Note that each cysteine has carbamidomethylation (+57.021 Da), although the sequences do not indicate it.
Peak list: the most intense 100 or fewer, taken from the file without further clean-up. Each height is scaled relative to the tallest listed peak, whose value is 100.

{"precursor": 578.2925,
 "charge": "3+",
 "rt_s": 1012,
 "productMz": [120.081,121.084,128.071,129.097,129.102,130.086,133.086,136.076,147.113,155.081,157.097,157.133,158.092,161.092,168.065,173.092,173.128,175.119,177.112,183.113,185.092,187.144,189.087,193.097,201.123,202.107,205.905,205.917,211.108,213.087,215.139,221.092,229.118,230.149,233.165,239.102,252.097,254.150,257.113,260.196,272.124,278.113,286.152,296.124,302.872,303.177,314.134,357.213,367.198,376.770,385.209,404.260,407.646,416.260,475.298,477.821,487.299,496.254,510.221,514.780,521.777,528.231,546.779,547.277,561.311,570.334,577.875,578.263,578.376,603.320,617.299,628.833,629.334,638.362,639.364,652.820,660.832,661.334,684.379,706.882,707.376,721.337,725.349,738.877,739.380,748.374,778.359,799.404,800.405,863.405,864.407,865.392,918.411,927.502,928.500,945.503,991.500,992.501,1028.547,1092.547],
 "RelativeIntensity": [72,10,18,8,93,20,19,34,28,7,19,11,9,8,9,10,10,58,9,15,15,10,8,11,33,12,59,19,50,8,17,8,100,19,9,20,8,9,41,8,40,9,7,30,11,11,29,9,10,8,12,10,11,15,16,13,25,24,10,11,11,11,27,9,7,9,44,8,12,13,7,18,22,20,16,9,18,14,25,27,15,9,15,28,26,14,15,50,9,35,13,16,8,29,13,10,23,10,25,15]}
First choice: (+26.02)-ETGVDLTKDNM(+15.99)ALQR (probable)
Modifications: an acetaldehyde adduct on the N-terminus and oxidation on M11
Theoretical neutral mass: 1731.8461 Da
Mass error: +5.5 ppm
Explained intensity: 48%
Backbone bonds with an ion: 12 of 14
Measured neutral mass: 1731.856 Da
What each peak is:
* 229.12 = a2
* 175.12 = y1
* 799.40 = y7-CH4SO
* 257.11 = b2
* 272.12 = internal GVD
* 863.41 = y7
* 296.12 = b3-H2O
* 314.13 = b3
* 927.50 = y8-CH4SO
* 738.88 = y13++
* 546.78 = y9++
* 706.88 = y13-CH4SO++
* 739.38 = y13++ iso1
* 487.30 = y4
* 684.38 = y6-CH4SO
* 1028.55 = y9-CH4SO
* 496.25 = y8++
* 991.50 = y8
* 629.33 = y11-CH4SO++ iso1
* 239.10 = b2-H2O
* 628.83 = y11-CH4SO++
* 128.07 = a1
* 660.83 = y11++
* 1092.55 = y9
* 416.26 = y3
* 661.33 = y11++ iso1
* 748.37 = y6
* 864.41 = y7 iso1
* 928.50 = y8-CH4SO iso1
* 603.32 = y10++
* 385.21 = internal GVDL
* 303.18 = y2
* 514.78 = y9-CH4SO++
* 528.23 = b5
* 510.22 = b5-H2O
* 992.50 = y8 iso1
* 547.28 = y9++ iso1
* 158.09 = y1-NH3
* 800.41 = y7-CH4SO iso1
* 570.33 = y5-CH4SO
* 286.15 = y2-NH3

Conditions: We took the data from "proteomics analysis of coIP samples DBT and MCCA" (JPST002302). Biological source: Mus musculus. Experimental condition: treatment: IgG control pull-down. The protein sample was treated with trypsin for digestion. Spectra were recorded on Q Exactive using HCD fragmentation.